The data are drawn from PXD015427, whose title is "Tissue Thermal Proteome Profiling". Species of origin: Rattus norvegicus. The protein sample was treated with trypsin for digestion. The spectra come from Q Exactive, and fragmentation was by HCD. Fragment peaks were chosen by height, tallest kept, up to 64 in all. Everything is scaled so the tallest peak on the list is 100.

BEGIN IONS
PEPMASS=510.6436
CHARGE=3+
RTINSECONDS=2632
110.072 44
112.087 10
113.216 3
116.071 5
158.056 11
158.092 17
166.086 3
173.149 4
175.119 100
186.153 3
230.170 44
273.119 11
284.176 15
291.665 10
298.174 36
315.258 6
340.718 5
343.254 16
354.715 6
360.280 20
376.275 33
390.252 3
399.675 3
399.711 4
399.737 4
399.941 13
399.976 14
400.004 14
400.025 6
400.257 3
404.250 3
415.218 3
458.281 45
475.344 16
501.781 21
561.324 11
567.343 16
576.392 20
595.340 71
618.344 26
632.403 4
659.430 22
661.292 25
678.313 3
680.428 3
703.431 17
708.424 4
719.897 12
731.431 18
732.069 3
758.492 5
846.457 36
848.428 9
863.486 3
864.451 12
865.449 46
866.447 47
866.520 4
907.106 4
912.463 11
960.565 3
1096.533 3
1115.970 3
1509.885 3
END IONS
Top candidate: (+229.16)-LDHIVM(+15.99)TVK(+229.16) 99%
From protein: Glyoxalase domain-containing protein 5 (Glod5, A6KP59); Observed mass: 1528.909 Da
Fragment matches:
m/z 110.072: imm(H)
m/z 230.170: tag ion
m/z 298.174: b_3^2+
m/z 315.258: a_1
m/z 343.254: b_1
m/z 354.715: b_4^2+
m/z 376.275: y_1
m/z 404.250: b_5^2+
m/z 458.281: b_2
m/z 475.344: y_2
m/z 567.343: a_3
m/z 576.392: y_3
m/z 595.340: b_3
m/z 659.430: y_4-64
m/z 680.428: a_4
m/z 708.424: b_4
m/z 758.492: y_5-64